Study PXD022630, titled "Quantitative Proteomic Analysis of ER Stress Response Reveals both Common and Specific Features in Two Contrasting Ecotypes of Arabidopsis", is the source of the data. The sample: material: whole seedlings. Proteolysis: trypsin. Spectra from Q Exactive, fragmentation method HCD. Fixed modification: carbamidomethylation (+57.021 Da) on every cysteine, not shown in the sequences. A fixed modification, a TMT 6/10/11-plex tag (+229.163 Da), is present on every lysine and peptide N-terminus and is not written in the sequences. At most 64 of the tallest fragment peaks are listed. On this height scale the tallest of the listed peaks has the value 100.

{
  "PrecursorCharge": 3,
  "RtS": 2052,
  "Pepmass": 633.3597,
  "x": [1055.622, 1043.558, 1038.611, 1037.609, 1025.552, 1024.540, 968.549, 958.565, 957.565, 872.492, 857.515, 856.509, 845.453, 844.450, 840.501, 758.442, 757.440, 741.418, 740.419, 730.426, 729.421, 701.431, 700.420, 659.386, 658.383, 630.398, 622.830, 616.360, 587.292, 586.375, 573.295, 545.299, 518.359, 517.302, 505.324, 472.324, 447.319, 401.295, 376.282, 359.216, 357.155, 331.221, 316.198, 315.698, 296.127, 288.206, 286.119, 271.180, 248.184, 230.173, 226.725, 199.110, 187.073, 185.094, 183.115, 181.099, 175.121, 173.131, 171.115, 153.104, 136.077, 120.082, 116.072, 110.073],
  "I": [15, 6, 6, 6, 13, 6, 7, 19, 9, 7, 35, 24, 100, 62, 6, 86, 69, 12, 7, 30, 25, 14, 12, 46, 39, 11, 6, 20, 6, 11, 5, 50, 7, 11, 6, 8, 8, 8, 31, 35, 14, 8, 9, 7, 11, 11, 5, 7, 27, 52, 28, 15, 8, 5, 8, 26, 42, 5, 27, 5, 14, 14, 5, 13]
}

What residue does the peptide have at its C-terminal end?
Arginine, written R.

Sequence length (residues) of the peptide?
Number of residues: 15.

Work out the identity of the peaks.
175.121 y1 +R | 288.206 y2 +I | 401.295 y3 +I | 586.375 y5 +NA | 700.420 y6 +N | 757.440 y7 +G | 856.509 y8 +V | 957.565 y9 +T | 359.216 b1 +E | 545.299 b2 +W | 658.383 b3 +L | 729.421 b4 +A | 844.450 b5 +D | 271.180 y2-NH3 | 740.419 y7-NH3 | 1024.540 b7-H2O | 331.221 a1 | 517.302 a2 | 701.431 a4 | 286.119 internal GNN | 357.155 internal GNNA | 230.173 tag ion

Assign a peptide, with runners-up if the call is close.
EWLADPTVGNNAIIR (prob. 0.99)

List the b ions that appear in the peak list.
b1, b2, b3, b4 and b5.

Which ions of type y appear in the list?
y1, y2, y3, y5, y6, y7, y8 and y9.

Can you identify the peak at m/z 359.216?
m/z 359.216 = b1; the first residue (E), charge 1+.

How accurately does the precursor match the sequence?
Computed m/z 633.3493, giving +16.4 ppm error.